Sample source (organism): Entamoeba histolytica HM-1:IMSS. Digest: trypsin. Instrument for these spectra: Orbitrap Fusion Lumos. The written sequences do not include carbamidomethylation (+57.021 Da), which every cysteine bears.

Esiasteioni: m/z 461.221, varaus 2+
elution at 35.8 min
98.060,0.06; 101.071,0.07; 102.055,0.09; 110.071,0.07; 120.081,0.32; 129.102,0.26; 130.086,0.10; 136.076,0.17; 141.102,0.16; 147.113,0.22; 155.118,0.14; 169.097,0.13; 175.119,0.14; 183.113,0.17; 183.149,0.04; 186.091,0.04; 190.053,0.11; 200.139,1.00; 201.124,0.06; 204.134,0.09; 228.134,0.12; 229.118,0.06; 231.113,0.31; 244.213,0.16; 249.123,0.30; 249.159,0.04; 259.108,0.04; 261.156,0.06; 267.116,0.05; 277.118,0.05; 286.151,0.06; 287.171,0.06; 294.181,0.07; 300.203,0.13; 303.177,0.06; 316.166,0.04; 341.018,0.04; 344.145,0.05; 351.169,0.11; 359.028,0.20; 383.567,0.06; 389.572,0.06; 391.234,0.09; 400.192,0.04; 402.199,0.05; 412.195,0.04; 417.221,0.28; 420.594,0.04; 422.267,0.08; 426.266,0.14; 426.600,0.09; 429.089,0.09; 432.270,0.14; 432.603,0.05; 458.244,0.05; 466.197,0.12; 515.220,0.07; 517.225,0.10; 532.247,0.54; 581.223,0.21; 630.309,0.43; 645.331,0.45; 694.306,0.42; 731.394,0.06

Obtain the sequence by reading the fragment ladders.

Precursor record: m/z 461.221 | charge 2+ | neutral mass 920.427 Da.

The y ions, taken from the C-terminus, build up from water plus a proton (19.018):
y1 147.113: +128.095 = K
y2 204.134: +57.021 = G
y3 351.169: +147.035 = M(+15.99)
y4 466.197: +115.028 = D
y5 581.223: +115.026 = D
y6 694.306: +113.083 = L/I
From the last y ion to the whole peptide (MH+): 227.13 = perhaps A + R, or L/I + N, or Q + V (order unknown)

Together the steps give [227.13 Da]LDDM(ox)GK, with each open stretch written as its mass. Read L as L or I.

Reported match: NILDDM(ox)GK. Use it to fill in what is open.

NI accounts for the 227.13 gap (calc. 227.127).
Its calculated mass is 920.427 Da, and the precursor gives 920.427.

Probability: 0.99
Peak labels: 200.139 a2+ | 630.309 y6-CH4SO+ | 694.306 y6+ | 129.102 y1-H2O+ | 147.113 y1+ | 581.223 y5+ | 228.134 b2+ | 466.197 y4+ | 351.169 y3+ | 517.225 y5-CH4SO+ | 130.086 y1-NH3+ | 204.134 y2+ | 287.171 y3-CH4SO+ | 344.145 LDD internal | 402.199 y4-CH4SO+